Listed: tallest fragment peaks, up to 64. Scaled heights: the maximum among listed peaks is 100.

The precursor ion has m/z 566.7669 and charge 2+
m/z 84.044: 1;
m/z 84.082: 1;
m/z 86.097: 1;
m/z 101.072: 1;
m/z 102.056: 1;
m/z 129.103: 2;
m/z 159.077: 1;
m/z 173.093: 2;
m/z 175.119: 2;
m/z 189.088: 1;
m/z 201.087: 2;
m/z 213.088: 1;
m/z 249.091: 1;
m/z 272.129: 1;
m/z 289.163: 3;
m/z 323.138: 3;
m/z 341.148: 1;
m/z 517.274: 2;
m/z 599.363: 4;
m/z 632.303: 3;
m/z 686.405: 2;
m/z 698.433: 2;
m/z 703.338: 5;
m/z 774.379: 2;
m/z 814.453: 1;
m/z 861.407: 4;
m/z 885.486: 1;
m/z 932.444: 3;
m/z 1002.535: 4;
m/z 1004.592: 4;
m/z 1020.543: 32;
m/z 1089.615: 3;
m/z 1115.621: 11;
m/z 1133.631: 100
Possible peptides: {"EAASAADLDNR": "almost certain, 99%"}
Formula: C44H73N15O20
Error: +3.2 ppm
Share of listed intensity explained: 16%
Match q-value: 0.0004
Neutral mass: 1131.519 Da
Residues the ladder does not order: E1-A2, L8-D9
Peak assignments: 175.119: y1+, 289.163: y2+, 517.274: y4+, 632.303: y5+, 703.338: y6+, 774.379: y7+, 861.407: y8+, 932.444: y9+, 201.087: b2+, 341.148: b4-H2O+, 102.056: a1+, 173.093: a2+, 84.044: imm. E-H2O, 86.097: imm. L/I

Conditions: The material is from Homo sapiens. The sample: extract: MHC class I immunoprecipitated peptides. The peptides were analyzed without enzymatic digestion. The mass spectrometer used for acquisition was orbitrap.